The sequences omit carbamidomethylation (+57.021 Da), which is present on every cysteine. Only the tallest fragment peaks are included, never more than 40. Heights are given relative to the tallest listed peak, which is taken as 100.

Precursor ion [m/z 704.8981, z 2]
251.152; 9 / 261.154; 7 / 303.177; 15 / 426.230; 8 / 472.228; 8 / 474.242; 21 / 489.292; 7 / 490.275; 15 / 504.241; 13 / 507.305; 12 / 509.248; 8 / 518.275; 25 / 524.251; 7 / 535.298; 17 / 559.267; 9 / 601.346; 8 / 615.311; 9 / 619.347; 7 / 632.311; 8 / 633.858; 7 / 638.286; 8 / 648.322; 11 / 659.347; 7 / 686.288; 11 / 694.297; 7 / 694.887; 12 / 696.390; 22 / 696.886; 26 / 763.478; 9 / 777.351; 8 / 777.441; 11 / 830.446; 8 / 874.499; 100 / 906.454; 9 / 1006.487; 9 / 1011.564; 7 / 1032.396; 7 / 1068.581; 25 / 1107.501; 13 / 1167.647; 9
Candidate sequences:
* QIVGHPSTILTSR	0.90
Monoisotopic mass: 1407.7834 Da; Precursor error: -1.3 ppm; Explained intensity: 47%; Backbone bonds with an ion: 5 of 12; Protein: Carbon catabolite repressor protein 4 homolog 2 (CCR4-2, Q9M2F8); Observed mass: 1407.782 Da
Annotation: 507.305 is a5 | 518.275 is b5-NH3 | 535.298 is b5 | 696.390 is prec-NH3²⁺ | 696.886 is prec-NH3²⁺+i | 777.441 is y7 | 874.499 is y8 | 1011.564 is y9 | 1068.581 is y10 | 1167.647 is y11

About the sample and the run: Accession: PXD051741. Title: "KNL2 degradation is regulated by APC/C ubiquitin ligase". Sample: Arabidopsis thaliana. Sample conditions: extract: IgG bead affinity purification, in-gel tryptic digest. Digested with trypsin. Acquisition was done on maXis.